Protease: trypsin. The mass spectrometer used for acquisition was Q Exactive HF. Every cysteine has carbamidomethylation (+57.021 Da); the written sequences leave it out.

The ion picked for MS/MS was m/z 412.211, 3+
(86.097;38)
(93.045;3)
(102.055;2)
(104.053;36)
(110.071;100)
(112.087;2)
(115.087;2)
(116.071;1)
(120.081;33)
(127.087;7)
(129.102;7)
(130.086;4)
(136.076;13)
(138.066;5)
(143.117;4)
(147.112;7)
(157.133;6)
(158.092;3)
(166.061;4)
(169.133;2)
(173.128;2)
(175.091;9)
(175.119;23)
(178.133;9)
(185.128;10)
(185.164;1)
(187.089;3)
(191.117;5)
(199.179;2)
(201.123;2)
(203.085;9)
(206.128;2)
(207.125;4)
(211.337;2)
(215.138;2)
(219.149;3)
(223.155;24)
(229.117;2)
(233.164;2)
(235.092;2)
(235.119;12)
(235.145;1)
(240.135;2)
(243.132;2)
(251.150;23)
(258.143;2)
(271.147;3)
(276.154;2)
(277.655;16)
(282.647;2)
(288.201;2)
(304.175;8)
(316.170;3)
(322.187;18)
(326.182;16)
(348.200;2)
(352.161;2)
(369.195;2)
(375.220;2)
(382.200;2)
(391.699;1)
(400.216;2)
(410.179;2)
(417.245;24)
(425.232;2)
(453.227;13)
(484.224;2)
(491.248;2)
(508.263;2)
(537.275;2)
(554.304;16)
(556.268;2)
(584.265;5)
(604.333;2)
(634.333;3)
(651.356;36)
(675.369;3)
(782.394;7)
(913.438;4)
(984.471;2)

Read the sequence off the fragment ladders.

A precursor at m/z 412.211 with charge 3+ means a neutral mass of 1233.611 Da.

y ions read from the C-terminal end; the starting point is water plus a proton (19.018):
y1 175.119: +156.101 = R
y3 417.245: +242.126 = a gap, perhaps E + L/I, or K + N
y4 554.304: +137.059 = H
y5 651.356: +97.052 = P
y6 782.394: +131.038 = M
y7 913.438: +131.044 = M
y8 984.471: +71.033 = A
Intact peptide (MH+) less the final y ion: 250.15 = a gap, perhaps H + L/I

b series, N-terminal end first, starting from the mass of a proton (1.007):
b2 251.150: +250.143 = a gap, perhaps H + L/I
b3 322.187: +71.037 = A
b4 453.227: +131.040 = M
b5 584.265: +131.038 = M

Putting the steps together: <250.143>AMMPH<242.126>R. This is not a full sequence.

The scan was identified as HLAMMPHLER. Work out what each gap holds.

HL accounts for the 250.143 gap (calc. 250.143).
LE accounts for the 242.126 gap (calc. 242.127).
Calculated mass 1233.611 Da; observed 1233.611 Da.

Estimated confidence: 99%
Peak assignments: 86.10 = immonium L/I | 102.06 = immonium E | 104.05 = immonium M | 110.07 = immonium H | 112.09 = immonium R-NH3 | 157.13 = internal-LA-CO | 158.09 = y1-NH3 | 175.09 = internal-AM-CO | 175.12 = y1 | 185.13 = internal-LA | 203.09 = internal-AM | 207.13 = internal-PH-CO | 215.14 = internal-LE-CO | 223.16 = a2 | 235.12 = internal-PH | 243.13 = internal-LE | 251.15 = b2 | 277.66 = y4++ | 304.18 = b3-H2O | 316.17 = internal-LAM | 322.19 = b3 | 326.18 = y5++ | 348.20 = internal-PHL | 391.70 = y6++ | 400.22 = y3-NH3 | 417.25 = y3 | 425.23 = a4 | 453.23 = b4 | 484.22 = y8-NH3++ | 537.28 = y4-NH3 | 554.30 = y4 | 584.27 = b5 | 634.33 = y5-NH3 | 651.36 = y5 | 782.39 = y6 | 913.44 = y7 | 984.47 = y8